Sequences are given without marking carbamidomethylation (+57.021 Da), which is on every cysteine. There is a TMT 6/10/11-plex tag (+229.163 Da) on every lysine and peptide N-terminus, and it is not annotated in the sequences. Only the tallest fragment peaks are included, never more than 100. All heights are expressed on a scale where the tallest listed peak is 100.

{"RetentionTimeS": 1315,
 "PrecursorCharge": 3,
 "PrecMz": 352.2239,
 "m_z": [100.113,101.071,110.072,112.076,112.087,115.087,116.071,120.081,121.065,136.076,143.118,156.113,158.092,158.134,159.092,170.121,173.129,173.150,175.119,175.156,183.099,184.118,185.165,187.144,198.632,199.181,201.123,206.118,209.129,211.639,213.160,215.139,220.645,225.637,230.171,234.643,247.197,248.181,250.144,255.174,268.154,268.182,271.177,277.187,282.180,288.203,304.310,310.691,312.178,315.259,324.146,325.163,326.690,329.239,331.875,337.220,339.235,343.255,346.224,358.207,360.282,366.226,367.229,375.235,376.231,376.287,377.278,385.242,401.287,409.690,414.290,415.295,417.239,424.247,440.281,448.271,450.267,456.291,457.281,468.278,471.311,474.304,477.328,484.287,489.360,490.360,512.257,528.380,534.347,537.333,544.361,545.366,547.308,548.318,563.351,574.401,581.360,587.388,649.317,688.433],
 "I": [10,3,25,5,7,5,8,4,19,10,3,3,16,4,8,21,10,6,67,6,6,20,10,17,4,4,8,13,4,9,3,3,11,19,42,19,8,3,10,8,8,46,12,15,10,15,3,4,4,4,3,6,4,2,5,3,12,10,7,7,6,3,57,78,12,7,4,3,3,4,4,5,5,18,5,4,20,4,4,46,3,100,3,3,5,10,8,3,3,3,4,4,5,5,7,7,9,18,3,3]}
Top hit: HTLVSLR
Confidence: 99%
Mods: only the fixed ones; Monoisotopic mass: 1053.6498 Da; Matched intensity: 60%; Bonds covered: 6 of 6; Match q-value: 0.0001; Residues whose order the peaks leave open: none
Fragment matches: 175.119: y1 | 288.203: y2 | 375.235: y3 | 474.304: y4 | 587.388: y5 | 688.433: y6 | 367.229: b1 | 184.118: b1^2+ | 468.278: b2 | 234.643: b2^2+ | 581.360: b3 | 158.092: y1-NH3 | 271.177: y2-NH3 | 358.207: y3-NH3 | 456.291: y4-H2O | 457.281: y4-NH3 | 450.267: b2-H2O | 225.637: b2-H2O^2+ | 563.351: b3-H2O | 282.180: b3-H2O^2+ | 339.235: a1 | 440.281: a2 | 346.224: parent-H2O^3+ | 173.129: internal-SL-CO | 185.165: internal-LV-CO | 187.144: internal-TL-CO | 201.123: internal-SL | 213.160: internal-LV | 215.139: internal-TL | 110.072: imm H | 112.087: imm R-NH3 | 230.171: tag ion

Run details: Sample from Rattus norvegicus. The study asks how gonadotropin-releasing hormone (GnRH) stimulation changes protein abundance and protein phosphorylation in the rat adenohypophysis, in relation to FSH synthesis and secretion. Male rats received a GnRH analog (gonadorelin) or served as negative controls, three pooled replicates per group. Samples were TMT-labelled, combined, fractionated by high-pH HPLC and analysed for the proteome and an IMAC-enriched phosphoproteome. Recorded for this sample: material: adenohypophysis; multiplexed conditions: negative control and GnRH (gonadorelin) treated. Proteolysis: trypsin. Instrument: Q Exactive HF, HCD.